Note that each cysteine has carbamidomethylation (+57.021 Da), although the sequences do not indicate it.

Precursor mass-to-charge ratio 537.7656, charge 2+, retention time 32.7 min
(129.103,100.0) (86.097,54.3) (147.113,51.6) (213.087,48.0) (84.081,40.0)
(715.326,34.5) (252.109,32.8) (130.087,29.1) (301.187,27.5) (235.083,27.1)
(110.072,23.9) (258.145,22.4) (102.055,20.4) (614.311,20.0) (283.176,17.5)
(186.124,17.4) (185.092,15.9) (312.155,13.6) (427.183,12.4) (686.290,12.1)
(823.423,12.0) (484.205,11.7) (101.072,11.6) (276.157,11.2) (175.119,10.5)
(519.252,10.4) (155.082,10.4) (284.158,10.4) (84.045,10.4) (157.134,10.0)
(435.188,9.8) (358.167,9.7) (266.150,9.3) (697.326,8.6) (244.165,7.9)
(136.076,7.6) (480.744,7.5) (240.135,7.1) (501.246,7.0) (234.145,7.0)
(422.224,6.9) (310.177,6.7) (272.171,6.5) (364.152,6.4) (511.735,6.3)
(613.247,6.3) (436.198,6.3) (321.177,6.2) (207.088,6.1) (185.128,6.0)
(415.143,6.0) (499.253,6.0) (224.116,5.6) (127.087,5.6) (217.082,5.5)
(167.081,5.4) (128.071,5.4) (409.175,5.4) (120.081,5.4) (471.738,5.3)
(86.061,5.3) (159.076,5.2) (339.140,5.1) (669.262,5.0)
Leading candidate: NHSFEAIEK
Probability correct: 99%
Could also be: none in contention
Mods: none | Chemical formula: C47H71N13O16 | Error: +2.3 ppm | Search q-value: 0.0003 | Source protein: CCHC-type domain-containing protein (CELE_F07E5.5, P91223) | Taxon: Caenorhabditis elegans | Neutral mass: 1073.517 Da
Peak identities: imm(E-H2O) (84.05), imm(K-NH3) (84.08), imm(L/I) (86.10), imm(E) (102.06), imm(H) (110.07), imm(F) (120.08), y1-H2O (129.10), y1-NH3 (130.09), y1 (147.11), a2 (224.12), b2-NH3 (235.08), b2 (252.11), y2-H2O (258.15), y2 (276.16), b3 (339.14), internal-SFE (364.15), internal-SFEA (435.19), y8-H2O²⁺ (471.74), y8²⁺ (480.74), b6-NH3 (669.26), b6 (686.29), y7 (823.42)

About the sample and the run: The study covers Caenorhabditis elegans and Homo sapiens. The study examines how metazoan cells clear proteins made by stop codon readthrough into the 3′UTR, involving the BAG6 chaperone complex and the ribosome collision sensor GCN1. Proteomics covers affinity pull-downs (GFP-Trap interactome and mRNA pull-down of a YFP reporter) from C. elegans and samples from human HEK293 cells. Protein cleavage by trypsin. The peptide ions were fragmented by HCD; the mass spectrometer was Q Exactive HF.